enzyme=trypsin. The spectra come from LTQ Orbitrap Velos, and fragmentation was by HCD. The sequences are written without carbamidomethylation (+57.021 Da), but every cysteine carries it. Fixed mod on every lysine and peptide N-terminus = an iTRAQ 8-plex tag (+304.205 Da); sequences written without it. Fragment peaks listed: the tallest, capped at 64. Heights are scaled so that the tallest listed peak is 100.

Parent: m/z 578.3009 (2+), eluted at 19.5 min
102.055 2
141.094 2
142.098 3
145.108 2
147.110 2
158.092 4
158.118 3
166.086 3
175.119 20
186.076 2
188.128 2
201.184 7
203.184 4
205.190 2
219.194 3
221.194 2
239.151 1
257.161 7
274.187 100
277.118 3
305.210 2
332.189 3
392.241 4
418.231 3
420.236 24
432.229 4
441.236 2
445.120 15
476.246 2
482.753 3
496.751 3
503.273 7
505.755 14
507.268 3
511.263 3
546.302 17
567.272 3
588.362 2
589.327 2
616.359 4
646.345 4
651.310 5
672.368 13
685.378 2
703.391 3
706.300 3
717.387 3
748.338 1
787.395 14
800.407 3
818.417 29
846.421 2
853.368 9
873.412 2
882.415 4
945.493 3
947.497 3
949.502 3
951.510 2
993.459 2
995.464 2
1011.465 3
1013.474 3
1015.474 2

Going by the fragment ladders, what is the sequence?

For the precursor at m/z 578.3009 in charge state 2+, the neutral mass is 1154.587 Da.

From the C-terminus, the y series, with water plus one proton (19.018) as its origin:
y1 175.119: +156.101 = R
y2 274.187: +99.068 = V
y4 476.246: +202.059 = a gap that may be A + M, or D + S (this step gives no order)
y5 589.327: +113.081 = L/I
Last y -> MH+ (whole peptide): 566.27 = a gap that may be D + M(+15.99), or M + M, after taking off the terminal +304.21 (this step gives no order)

In the b series, reading runs from the N-terminus and begins at a proton (1.007):
b1 420.236: +419.229 = D with the terminal +304.21
b2 567.272: +147.036 = M(+15.99)
b ion 882.415: +315.143 = a gap (residues unknown)
What remains between the final b ion and the whole peptide (MH+, less water)? 255.17 = a gap that may be R + V (this step gives no order)

Combined: DM(+15.99)L(202.059 Da)VR. These steps give only the mass of each gap. Leu and Ile weigh the same, so both are written L.

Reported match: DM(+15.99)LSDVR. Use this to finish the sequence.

SD accounts for the 202.059 gap (calc. 202.059).
Calculated mass 1154.591 Da; observed 1154.587 Da.

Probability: 0.99
Peak assignments: 158.092 [y1-NH3], 175.119 [y1], 257.161 [y2-NH3], 274.187 [y2], 305.210 [intact tag], 392.241 [a1], 420.236 [b1], 476.246 [y4], 503.273 [b2-CH4SO], 546.302 [p-CH4SO^2], 567.272 [b2], 589.327 [y5], 616.359 [b3-CH4SO], 672.368 [y6-CH4SO], 703.391 [b4-CH4SO], 818.417 [b5-CH4SO], 882.415 [b5]